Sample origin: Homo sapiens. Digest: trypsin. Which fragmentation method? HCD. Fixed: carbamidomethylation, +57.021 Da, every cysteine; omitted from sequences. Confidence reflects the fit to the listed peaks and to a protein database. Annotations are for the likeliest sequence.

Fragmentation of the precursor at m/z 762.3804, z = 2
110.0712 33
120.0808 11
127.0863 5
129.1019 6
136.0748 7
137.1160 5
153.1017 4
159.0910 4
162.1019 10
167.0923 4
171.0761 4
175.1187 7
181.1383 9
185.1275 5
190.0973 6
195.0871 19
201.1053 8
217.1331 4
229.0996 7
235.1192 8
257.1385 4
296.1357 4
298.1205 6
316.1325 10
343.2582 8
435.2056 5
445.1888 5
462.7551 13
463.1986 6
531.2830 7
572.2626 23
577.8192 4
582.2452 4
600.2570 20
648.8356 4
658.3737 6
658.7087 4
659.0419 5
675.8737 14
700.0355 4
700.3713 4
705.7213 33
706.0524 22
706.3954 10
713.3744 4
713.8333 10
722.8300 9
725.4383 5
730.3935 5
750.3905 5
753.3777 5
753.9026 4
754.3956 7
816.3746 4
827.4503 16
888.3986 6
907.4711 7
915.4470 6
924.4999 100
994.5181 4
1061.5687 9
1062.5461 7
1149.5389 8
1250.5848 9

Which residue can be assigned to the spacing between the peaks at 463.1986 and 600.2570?
The gap equals 137.0584 and corresponds to histidine (H), which has a residue mass of 137.0589.

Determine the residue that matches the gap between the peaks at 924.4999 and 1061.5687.
Here the gap is 137.0688, a match for histidine (H) with its residue mass of 137.0589.

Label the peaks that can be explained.
y8 924.50
Imm-H 110.07
a5 572.26
b5 600.26
y7 827.45
y8^2 462.76
Imm-F 120.08
b3 316.13
y9 1061.57
HP internal 235.12
a2 201.11
y8-17 907.47
b2 229.10
Imm-Y 136.07
y9^2 531.28
y1 175.12
b3-18 298.12
b4 463.20
a4 435.21
b4-18 445.19
y6 730.39
LA internal 185.13
precursor-18^2 753.38
y6-17 713.37
b5-18 582.25

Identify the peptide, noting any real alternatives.
PMSFHPPHYLAAR - 99%

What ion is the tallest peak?
m/z 924.4999 is identified as y8, representing the last 8 residues (PPHYLAAR), charge 1+.

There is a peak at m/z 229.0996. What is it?
m/z 229.0996, ion b2, the first 2 residues (PM), charge 1+.

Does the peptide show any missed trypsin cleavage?
None present.